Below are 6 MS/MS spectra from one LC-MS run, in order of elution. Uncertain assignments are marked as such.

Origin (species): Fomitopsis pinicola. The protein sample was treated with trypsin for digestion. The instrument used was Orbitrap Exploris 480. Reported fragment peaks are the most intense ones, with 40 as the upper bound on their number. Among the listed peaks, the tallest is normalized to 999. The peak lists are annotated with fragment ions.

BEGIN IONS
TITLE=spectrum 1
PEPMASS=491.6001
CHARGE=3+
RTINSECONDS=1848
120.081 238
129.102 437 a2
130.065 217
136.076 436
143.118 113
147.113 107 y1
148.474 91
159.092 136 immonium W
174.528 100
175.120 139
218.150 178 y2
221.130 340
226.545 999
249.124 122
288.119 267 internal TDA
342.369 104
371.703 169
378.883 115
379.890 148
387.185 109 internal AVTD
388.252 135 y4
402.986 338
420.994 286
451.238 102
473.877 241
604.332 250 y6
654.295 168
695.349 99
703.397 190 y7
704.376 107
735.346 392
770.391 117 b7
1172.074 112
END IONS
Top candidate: VGNKNWAVTDAVAK [90%]

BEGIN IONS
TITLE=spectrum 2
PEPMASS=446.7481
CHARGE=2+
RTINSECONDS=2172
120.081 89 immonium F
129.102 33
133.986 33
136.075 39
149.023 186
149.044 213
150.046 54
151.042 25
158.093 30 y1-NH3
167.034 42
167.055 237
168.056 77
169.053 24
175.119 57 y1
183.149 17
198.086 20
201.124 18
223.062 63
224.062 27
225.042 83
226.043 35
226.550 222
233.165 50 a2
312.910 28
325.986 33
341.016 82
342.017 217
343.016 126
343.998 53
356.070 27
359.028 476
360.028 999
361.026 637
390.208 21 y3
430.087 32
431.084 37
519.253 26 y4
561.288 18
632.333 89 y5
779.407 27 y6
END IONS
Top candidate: LFLESQR [90%]

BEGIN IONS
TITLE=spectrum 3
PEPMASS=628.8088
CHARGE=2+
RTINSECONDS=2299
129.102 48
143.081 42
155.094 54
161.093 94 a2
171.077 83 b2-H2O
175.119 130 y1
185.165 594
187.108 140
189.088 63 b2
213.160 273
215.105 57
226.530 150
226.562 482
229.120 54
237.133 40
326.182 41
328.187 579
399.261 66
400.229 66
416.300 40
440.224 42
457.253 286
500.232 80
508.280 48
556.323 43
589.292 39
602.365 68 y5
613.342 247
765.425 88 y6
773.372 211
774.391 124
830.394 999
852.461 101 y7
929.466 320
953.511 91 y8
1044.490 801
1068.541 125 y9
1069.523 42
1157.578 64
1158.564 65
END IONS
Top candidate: STDTSYTNLVR [90%]
Likely interfering peptide: VLDVGC(+57.02)GVGGPAR [z=2] - b2 213.160, b3 328.187, y4 400.229, y5 457.253, y6 556.323, y7 613.342, y8 773.372, y9 830.394, y10 929.466, y11 1044.490, y12 1157.578

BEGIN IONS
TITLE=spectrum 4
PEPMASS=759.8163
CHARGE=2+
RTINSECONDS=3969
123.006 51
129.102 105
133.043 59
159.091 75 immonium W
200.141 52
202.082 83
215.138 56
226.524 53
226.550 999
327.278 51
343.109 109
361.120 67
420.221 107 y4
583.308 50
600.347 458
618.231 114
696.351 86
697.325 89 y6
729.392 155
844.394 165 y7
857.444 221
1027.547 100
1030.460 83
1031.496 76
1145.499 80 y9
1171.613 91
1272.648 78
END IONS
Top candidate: DGNSDWFNYSTGR [90%]
Likely interfering peptide: EAC(+57.02)WAISNATSGGLQEPSQIR [z=3] - b3 361.120, y5 600.347, b5 618.231, y6 729.392, y7 857.444, y9 1027.547, y12 1272.648

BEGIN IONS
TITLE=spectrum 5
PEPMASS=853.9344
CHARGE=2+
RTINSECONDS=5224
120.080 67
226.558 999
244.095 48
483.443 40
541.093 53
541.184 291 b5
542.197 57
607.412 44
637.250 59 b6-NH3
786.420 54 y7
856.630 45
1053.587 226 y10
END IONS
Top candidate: (-17.03)-QGENEIPGLTDNVLPK [60%]

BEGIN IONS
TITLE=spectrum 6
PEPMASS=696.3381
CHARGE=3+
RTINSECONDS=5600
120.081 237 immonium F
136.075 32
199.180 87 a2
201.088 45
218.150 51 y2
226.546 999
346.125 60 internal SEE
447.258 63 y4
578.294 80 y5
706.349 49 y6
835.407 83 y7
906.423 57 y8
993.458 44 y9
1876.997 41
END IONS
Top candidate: LLSEEIFDFSAEQMTQAK [90%]